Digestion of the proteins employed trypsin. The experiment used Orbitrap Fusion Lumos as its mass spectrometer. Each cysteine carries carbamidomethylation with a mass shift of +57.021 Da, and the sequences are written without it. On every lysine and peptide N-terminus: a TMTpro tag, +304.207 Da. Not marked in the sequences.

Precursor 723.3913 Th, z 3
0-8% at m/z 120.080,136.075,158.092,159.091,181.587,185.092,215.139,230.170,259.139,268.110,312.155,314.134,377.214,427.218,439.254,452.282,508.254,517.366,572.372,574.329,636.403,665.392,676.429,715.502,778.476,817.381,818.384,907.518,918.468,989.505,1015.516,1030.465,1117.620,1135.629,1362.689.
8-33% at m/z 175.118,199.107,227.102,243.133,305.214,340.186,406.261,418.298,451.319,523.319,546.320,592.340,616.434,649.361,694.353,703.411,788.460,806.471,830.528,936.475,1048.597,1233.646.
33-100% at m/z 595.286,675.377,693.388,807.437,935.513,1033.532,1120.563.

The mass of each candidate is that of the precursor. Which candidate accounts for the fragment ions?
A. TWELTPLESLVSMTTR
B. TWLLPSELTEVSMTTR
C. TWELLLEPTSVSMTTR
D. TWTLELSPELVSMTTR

Option: D; peptide: TWTLELSPELVSMTTR.

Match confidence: 99%
Identified fragments: 1033.532 (y9) | 935.513 (b5) | 693.388 (b3) | 675.377 (b3-H2O) | 807.437 (y7) | 595.286 (y5) | 1120.563 (y10) | 694.353 (y6) | 227.102 (int(PE)) | 806.471 (b4) | 592.340 (b2) | 406.261 (b1) | 340.186 (int(PEL)) | 788.460 (b4-H2O) | 936.475 (y8) | 199.107 (int(PE-CO)) | 175.118 (y1) | 1233.646 (y11) | 1048.597 (b6) | 243.133 (int(LE)) | 305.214 (intact tag) | 314.134 (int(SPE)) | 1015.516 (y9-H2O) | 215.139 (int(TL)) | 907.518 (a5) | 1135.629 (b7) | 778.476 (a4) | 185.092 (int(SP)) | 665.392 (a3) | 427.218 (int(ELSP)) | 1362.689 (y12) | 918.468 (y8-H2O) | 508.254 (y4) | 377.214 (y3) | 439.254 (int(PELV)) | 158.092 (y1-NH3) | 1117.620 (b7-H2O) | 574.329 (b2-H2O) | 259.139 (y2-NH3) | 159.091 (W immonium)